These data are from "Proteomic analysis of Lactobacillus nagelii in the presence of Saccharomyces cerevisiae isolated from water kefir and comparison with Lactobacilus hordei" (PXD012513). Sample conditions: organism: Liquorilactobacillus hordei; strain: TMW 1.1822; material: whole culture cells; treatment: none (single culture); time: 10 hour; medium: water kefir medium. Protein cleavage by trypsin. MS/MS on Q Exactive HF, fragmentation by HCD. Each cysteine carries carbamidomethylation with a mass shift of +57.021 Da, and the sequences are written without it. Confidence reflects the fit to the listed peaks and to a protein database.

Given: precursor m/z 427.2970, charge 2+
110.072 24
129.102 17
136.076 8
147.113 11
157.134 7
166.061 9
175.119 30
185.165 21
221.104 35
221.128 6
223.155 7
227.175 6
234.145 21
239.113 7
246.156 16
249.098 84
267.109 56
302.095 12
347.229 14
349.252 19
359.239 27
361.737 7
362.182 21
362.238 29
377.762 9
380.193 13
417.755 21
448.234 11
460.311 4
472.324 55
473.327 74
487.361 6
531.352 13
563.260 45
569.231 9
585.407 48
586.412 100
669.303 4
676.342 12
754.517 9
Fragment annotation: a2 (129.102); y1 (147.113); y6 2+ (349.252); y7 2+ (377.762); y4 (487.361); y7 (754.517)
Best hit: VGPLVIKK, 90%
Modified residues: none
Formula: C41H76N10O9
Mass error: -0.3 ppm
Bonds covered: 4 of 7
Species: Liquorilactobacillus hordei
Precursor neutral mass: 852.579 Da
Order not shown by the fragments: P3-L4, V5-K7
Looks chimeric with: EHLLLAR (2+), giving y1 (175.119); y2 (246.156); b2 (267.109); y3 (359.239); b3 (380.193); y4 (472.324); y5 (585.407)